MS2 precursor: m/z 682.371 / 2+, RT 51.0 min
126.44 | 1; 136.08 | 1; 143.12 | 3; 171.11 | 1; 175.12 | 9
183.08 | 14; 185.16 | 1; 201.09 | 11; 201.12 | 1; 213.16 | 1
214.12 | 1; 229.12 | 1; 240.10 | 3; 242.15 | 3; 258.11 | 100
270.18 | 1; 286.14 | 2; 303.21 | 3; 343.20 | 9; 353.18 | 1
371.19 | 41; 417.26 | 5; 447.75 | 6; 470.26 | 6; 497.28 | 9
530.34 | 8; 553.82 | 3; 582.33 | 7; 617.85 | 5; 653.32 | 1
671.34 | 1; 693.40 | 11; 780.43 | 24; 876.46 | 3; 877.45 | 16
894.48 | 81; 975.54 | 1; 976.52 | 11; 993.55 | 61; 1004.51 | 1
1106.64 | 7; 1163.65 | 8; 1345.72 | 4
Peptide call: (ac)-SAGLVNSYLNKR
Match confidence: confident
PTMs: acetylation on the N-terminus
Formula: C59H98N18O19
Bonds covered: 11 of 11
Annotation: [(136.08, "imm(Y)"), (143.12, "internal-GL-CO"), (171.11, "internal-GL"), (175.12, "y1"), (183.08, "b2-H2O"), (185.16, "internal-LV-CO"), (201.09, "b2"), (213.16, "internal-LV"), (214.12, "internal-VN"), (240.10, "b3-H2O"), (242.15, "internal-AGL"), (258.11, "b3"), (270.18, "internal-GLV"), (303.21, "y2"), (343.20, "a4"), (353.18, "b4-H2O"), (371.19, "b4"), (417.26, "y3"), (447.75, "y7 2+"), (470.26, "b5"), (497.28, "y8 2+"), (530.34, "y4"), (553.82, "y9 2+"), (582.33, "y10 2+"), (617.85, "y11 2+"), (653.32, "b7-H2O"), (671.34, "b7"), (693.40, "y5"), (780.43, "y6"), (876.46, "y7-H2O"), (877.45, "y7-NH3"), (894.48, "y7"), (975.54, "y8-H2O"), (976.52, "y8-NH3"), (993.55, "y8"), (1106.64, "y9"), (1163.65, "y10")]

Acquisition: Sample origin: Sordaria macrospora. Sample details: strain: R19027 (wild type); genotype: wild type; genome: PRJNA391581; material: mycelium; time: 7 days; medium: BMM liquid medium; method: trypsin digestion, pH 8. Proteins were subjected to digestion with trypsin.